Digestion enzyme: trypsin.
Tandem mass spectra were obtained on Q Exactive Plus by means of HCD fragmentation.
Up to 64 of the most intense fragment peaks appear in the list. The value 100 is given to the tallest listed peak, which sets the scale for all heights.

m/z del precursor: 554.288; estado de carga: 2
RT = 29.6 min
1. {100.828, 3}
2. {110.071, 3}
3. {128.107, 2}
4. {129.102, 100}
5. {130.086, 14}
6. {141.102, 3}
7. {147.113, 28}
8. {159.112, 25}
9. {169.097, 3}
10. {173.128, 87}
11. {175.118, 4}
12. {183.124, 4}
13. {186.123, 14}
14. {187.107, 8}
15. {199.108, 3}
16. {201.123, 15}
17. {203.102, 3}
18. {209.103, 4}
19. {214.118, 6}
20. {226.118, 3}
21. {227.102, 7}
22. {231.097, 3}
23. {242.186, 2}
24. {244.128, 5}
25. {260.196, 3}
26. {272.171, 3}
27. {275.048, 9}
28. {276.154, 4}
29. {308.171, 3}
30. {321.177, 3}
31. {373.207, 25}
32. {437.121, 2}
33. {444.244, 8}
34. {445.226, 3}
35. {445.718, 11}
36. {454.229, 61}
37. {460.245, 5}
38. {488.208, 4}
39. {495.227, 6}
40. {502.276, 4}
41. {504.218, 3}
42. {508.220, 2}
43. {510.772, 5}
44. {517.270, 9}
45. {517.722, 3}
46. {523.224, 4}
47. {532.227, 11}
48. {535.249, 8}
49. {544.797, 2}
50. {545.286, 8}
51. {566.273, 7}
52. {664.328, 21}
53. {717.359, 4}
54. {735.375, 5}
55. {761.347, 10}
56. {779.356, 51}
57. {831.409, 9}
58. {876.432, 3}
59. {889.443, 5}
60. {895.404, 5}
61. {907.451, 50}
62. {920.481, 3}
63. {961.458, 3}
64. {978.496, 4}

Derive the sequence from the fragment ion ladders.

The 2+ precursor at m/z 554.288 corresponds to a neutral mass of 1106.561 Da.

y ladder, starting at 19.018 for water plus a proton, read from the C-terminus:
y1 147.113: +128.095 = K
y2 276.154: +129.041 = E
y3 373.207: +97.053 = P
y4 460.245: +87.038 = S
y6 664.328: +204.083 = a gap that may be F + G (this step gives no order)
y7 779.356: +115.028 = D
y8 907.451: +128.095 = K
Gap between the last y ion and the whole peptide (MH+): 200.12 = a gap that may be L/I + S, or T + V (this step gives no order)

In the b series, reading runs from the N-terminus and begins at a proton (1.007):
b2 201.123: +200.116 = a gap that may be L/I + S, or T + V (this step gives no order)
b4 444.244: +243.121 = a gap that may be D + K, or R + S (this step gives no order)
b? 961.458: +517.214 = an unassigned stretch
Going from the last b ion to the whole peptide (MH+ minus water): 128.10 = K

That gives [gap 200.116]KD[gap 204.083]SPEK; these steps do not settle the rest.

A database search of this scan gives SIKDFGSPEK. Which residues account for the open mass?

The gap of 200.116 is SI, calculated 200.116.
The gap of 204.083 is FG, calculated 204.090.
Peptide mass: 1106.561 Da (calculated).

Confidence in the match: 99%
Peak identities:
* 129.10 = y1-H2O
* 130.09 = y1-NH3
* 147.11 = y1
* 173.13 = a2
* 199.11 = internal-PE-CO
* 201.12 = b2
* 227.10 = internal-PE
* 242.19 = internal-IK
* 244.13 = internal-KD
* 276.15 = y2
* 373.21 = y3
* 444.24 = b4
* 445.23 = y8-H2O++
* 445.72 = y8-NH3++
* 454.23 = y8++
* 460.25 = y4
* 510.77 = y9++
* 545.29 = p-H2O++
* 664.33 = y6
* 717.36 = b7-H2O
* 761.35 = y7-H2O
* 779.36 = y7
* 889.44 = y8-H2O
* 907.45 = y8
* 961.46 = b9